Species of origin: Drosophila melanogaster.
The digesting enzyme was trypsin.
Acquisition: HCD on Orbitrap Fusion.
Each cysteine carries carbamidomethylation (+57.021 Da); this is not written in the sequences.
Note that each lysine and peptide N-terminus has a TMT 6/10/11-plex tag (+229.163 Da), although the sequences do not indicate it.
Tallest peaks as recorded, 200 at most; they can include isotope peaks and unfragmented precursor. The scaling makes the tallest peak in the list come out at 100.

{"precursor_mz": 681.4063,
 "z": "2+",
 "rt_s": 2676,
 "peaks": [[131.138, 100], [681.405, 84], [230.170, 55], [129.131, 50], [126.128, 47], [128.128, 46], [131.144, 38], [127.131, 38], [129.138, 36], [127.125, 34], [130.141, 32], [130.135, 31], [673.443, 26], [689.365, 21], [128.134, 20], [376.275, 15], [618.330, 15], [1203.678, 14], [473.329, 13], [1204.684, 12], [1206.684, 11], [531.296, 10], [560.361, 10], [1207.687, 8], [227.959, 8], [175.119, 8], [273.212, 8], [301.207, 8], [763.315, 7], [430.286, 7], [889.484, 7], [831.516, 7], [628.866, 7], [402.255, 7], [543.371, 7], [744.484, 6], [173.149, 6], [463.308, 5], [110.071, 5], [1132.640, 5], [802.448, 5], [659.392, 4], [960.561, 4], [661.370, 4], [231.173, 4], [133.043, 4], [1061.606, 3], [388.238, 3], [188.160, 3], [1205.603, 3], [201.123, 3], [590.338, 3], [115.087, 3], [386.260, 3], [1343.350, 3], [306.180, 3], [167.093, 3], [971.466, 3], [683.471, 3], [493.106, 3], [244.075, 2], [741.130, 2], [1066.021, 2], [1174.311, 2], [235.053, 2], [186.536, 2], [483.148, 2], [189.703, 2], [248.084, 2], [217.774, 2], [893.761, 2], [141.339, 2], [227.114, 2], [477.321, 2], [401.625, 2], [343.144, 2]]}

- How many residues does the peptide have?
  The peptide is 9 residues long.

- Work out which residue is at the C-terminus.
  K = lysine.

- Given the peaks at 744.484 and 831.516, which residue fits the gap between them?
  Measured gap 87.032 versus residue mass 87.032: a match to serine (S).

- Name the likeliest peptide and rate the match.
  * ATESAPLSK	99%

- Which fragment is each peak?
  y1+ +K (376.275) | y2+ +S (463.308) | y4+ +PL (673.443) | y5+ +A (744.484) | y6+ +S (831.516) | y7+ +E (960.561) | y8+ +T (1061.606) | b1+ +A (301.207) | b2+ +T (402.255) | b3+ +E (531.296) | b4+ +S (618.330) | b5+ +A (689.365) | a1+ (273.212) | a4+ (590.338) | a5+ (661.370) | p++ (681.405) | cleaved tag (230.170) | reporter (126.128) | reporter (127.125) | reporter (127.131) | reporter (128.128) | reporter (128.134) | reporter (129.131) | reporter (129.138) | reporter (130.135) | reporter (130.141) | reporter (131.138) | reporter (131.144) | cleaved tag M+1 (231.173)